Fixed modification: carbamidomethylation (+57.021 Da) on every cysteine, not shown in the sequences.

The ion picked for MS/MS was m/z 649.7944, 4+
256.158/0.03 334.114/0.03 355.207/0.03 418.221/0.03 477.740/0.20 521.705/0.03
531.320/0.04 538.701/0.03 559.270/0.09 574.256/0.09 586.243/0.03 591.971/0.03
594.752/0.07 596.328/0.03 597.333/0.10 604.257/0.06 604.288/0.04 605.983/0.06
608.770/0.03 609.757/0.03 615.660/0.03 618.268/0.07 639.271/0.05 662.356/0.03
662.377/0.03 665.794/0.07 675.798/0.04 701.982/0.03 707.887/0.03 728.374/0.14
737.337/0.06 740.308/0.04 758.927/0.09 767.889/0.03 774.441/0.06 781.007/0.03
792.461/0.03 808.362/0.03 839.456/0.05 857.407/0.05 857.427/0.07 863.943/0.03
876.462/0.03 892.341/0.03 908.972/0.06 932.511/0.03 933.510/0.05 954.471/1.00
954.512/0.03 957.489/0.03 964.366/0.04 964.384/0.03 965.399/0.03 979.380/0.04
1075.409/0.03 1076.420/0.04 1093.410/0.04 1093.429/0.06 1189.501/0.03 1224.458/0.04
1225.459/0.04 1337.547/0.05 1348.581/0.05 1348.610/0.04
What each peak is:
* 355.207 = y3
* 597.333 = y5
* 728.374 = y6
* 857.427 = y7
* 954.471 = y8
* 477.740 = y8^2
* 559.270 = y9^2
* 781.007 = y19^3
* 574.256 = b10^2
* 1348.581 = b12
* 740.308 = b13^2
* 608.770 = b11-18^2
* 665.794 = b12-18^2
Best candidate: AAIEGEHYEFSNMYPEMLEHAK, strong
Mods: none
Molecular formula: C115H166N28O37S2
Calculated mass: 2595.1410 Da
Intensity explained: 48%
Cleavages seen: 9 of 21
Protein: Rubrerythrin (NEF87_000310, A0ABY6HKI0)
Species: Candidatus Lokiarchaeum
Measured neutral mass: 2595.148 Da
Residues the ladder does not order: A1-I3, E4-F10, S11-N12, L18-E19, H20-K22

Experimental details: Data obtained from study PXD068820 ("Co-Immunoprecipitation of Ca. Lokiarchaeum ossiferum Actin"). organism=Candidatus Lokiarchaeum ossiferum. Conditions of this sample: material: formaldehyde-crosslinked cell lysate; treatment: anti-Lokiactin antibody pull-down; extract: immunoprecipitation, on-bead digest. Protease for the digest: trypsin. The instrument in this experiment was timsTOF HT.